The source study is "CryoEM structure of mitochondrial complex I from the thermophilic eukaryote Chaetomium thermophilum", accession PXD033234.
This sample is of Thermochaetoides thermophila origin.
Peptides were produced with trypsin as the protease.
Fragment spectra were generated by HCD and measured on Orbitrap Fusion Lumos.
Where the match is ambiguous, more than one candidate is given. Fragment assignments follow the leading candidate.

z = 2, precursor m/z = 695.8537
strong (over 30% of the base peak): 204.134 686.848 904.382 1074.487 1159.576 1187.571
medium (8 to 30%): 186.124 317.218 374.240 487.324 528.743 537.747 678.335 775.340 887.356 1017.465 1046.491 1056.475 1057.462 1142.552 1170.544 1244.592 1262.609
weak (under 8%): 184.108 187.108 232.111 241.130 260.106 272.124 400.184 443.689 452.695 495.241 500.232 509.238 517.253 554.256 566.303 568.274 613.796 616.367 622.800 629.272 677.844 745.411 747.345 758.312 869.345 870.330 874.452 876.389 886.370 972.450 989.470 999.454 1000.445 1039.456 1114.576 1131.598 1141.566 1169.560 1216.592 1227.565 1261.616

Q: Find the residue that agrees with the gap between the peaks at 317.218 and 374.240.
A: Delta = 57.022; match: glycine (G) (residue mass 57.021).

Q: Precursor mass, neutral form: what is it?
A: 1389.693 Da, which is the difference m/z − 1.00728 multiplied by 2.

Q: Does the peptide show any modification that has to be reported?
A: No, none to report.

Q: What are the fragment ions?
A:
y(2) +GK	204.134
y(3) +I	317.218
y(4) +G	374.240
y(5) +L	487.324
y(6) +E	616.367
y(7) +E	745.411
y(8) +E	874.452
y(10) +TR	1131.598
y(10)²⁺	566.303
b(2) +QM	260.106
b(4) +TR	517.253
b(6) +EE	775.340
b(7) +E	904.382
b(7)²⁺	452.695
b(8) +L	1017.465
b(8)²⁺	509.238
b(9) +G	1074.487
b(9)²⁺	537.747
b(10) +I	1187.571
b(11) +G	1244.592
b(11)²⁺	622.800
y(2)-H2O	186.124
y(2)-NH3	187.108
y(10)-NH3	1114.576
b(4)-NH3	500.232
b(5)-NH3	629.272
b(6)-NH3	758.312
b(7)-H2O	886.370
b(7)-NH3	887.356
b(7)-H2O²⁺	443.689
b(8)-H2O	999.454
b(8)-NH3	1000.445
b(9)-H2O	1056.475
b(9)-NH3	1057.462
b(9)-H2O²⁺	528.743
b(10)-H2O	1169.560
b(10)-NH3	1170.544
b(11)-NH3	1227.565
b(11)-H2O²⁺	613.796
a(2)	232.111
a(6)	747.345
a(7)	876.389
a(8)	989.470
a(9)	1046.491
a(10)	1159.576
a(11)	1216.592
prec-H2O²⁺	686.848

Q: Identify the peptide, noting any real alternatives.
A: QMTREEELGIGK
Match confidence: 99%
Close rivals: -

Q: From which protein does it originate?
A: Cytochrome c oxidase assembly protein COX16, mitochondrial (CTHT_0014460, G0S1Q7, Chaetomium thermophilum), residues 66 to 77.

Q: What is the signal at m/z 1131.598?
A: The peak at m/z 1131.598 is assigned to y(10), which represents the last 10 residues (TREEELGIGK), charge 1+.